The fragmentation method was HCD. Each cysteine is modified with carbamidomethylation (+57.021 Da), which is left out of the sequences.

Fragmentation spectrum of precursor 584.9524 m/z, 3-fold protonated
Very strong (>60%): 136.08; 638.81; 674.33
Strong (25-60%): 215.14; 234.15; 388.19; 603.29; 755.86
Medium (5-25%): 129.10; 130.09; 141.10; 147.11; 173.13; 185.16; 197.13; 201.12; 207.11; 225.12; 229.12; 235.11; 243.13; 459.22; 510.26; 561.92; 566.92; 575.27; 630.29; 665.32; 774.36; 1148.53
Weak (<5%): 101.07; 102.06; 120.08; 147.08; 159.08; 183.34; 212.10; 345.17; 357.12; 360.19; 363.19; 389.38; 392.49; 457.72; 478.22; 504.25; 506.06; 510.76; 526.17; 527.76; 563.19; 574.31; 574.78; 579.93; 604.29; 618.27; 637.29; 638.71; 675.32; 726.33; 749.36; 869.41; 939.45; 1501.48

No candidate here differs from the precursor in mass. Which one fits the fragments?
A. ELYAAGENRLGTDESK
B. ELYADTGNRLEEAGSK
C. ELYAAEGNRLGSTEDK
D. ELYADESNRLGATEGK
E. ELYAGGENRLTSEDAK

A (ELYAAGENRLGTDESK). b and y ions matched to peaks: 12 for A, 6 for B, 8 for C, 5 for D and 5 for E.

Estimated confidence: 0.99
Interpreted peaks: a(1) 102.06, y(1)-H2O 129.10, y(1)-NH3 130.09, imm Y 136.08, y(1) 147.11, GT internal 159.08, YA-CO internal 207.11, a(2) 215.14, b(2)-H2O 225.12, y(2) 234.15, YA internal 235.11, b(2) 243.13, y(3)-H2O 345.17, y(3) 363.19, b(3)-H2O 388.19, b(4)-H2O 459.22, y(4) 478.22, y(9)++ 510.26, y(10)++ 574.78, y(11)++ 603.29, y(6)-H2O 618.27, y(12)-NH3++ 630.29, y(12)++ 638.81, y(13)-H2O++ 665.32, y(13)++ 674.33, y(7) 749.36, y(14)++ 755.86